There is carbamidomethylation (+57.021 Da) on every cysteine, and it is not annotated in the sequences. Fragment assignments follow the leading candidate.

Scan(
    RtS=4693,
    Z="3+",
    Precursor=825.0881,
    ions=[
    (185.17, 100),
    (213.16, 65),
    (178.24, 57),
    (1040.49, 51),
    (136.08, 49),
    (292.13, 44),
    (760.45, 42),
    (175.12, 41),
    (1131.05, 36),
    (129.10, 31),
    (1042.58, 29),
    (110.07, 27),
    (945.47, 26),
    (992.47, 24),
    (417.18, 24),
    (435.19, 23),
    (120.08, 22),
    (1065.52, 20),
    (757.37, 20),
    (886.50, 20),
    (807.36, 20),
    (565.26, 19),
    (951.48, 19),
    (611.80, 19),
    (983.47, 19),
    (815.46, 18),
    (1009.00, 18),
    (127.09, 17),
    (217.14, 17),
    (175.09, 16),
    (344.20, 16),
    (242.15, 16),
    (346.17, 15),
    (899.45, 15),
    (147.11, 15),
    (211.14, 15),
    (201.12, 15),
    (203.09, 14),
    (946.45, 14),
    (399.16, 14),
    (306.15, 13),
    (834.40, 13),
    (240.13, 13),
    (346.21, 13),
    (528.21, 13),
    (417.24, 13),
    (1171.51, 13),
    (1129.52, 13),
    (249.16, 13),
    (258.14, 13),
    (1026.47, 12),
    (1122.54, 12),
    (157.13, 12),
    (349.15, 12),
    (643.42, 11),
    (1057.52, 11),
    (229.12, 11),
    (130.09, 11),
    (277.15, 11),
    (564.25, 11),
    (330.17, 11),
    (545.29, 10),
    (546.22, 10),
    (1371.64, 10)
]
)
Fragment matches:
y1 +K 147.11
y3 +AQ 346.21
y4 +A 417.24
y6 +IL 643.42
y8 +GD 815.46
y9 +A 886.50
y11 +GV 1042.58
y18++ 951.48
y19++ +D 1009.00
y20++ +L 1065.52
y21++ +M 1131.05
b2 +IV 213.16
b3 +M 344.20
y1-H2O 129.10
y1-NH3 130.09
y2-NH3 258.14
y17-NH3++ 899.45
y21-NH3++ 1122.54
a2 185.17
Candidate peptides:
#1 IVMLDSQEEEEKGVAGDILAAQK, probability 0.99
Chemical formula: C105H177N27O39S
Calculated mass: 2472.2418 Da
Precursor error: +0.3 ppm
Bonds covered: 11 of 22
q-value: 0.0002
Precursor neutral mass: 2472.242 Da
Peptide ends: one end was not made by the enzyme

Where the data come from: This one is from Moorella thermoacetica ATCC 39073. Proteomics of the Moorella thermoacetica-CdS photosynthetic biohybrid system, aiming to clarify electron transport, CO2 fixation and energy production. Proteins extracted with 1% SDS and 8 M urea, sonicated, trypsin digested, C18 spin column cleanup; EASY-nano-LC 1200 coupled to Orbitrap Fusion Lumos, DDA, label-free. Sample conditions: strain: ATCC 39073. The peptides result from digestion with trypsin. MS2 spectra: HCD, acquired on Orbitrap Fusion Lumos.